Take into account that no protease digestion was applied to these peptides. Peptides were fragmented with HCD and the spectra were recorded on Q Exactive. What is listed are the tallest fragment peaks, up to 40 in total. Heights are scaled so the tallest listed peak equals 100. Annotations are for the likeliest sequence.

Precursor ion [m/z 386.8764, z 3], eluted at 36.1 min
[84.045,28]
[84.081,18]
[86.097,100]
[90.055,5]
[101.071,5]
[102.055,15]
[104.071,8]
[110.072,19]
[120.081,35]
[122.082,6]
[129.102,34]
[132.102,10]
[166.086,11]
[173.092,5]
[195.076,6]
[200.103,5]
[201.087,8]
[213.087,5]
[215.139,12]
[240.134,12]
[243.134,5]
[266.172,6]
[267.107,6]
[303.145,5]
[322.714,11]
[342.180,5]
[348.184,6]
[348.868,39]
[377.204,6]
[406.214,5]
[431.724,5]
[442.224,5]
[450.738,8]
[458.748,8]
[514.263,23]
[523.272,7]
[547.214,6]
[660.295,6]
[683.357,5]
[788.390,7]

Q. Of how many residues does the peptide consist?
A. It contains 9 residues.

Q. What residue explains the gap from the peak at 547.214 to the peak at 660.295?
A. A difference of 113.081 is observed; it matches leucine or isoleucine (L/I), residue mass 113.084.

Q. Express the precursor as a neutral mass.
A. 1157.607 Da [(m/z − 1.00728) × 3].

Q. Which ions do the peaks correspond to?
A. 84.05 imm. E-H2O, 84.08 imm. K-NH3, 86.10 imm. L/I, 102.06 imm. E, 110.07 imm. H, 120.08 imm. F, 166.09 y1, 215.14 a2, 243.13 b2, 267.11 EH internal, 303.15 y2, 458.75 y7++, 514.26 y8-H2O++, 523.27 y8++, 547.21 y4, 660.30 y5, 788.39 y6

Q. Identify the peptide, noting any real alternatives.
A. LEKKIDEHF [very high]

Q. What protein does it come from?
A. Probable E3 ubiquitin-protein ligase HERC3 (HERC3, Q15034), residues 441 to 449.

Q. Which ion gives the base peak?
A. The ion imm. L/I accounts for m/z 86.097: the immonium ion of leucine or isoleucine.

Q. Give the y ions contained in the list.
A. y1, y2, y4, y5, y6, y7 and y8.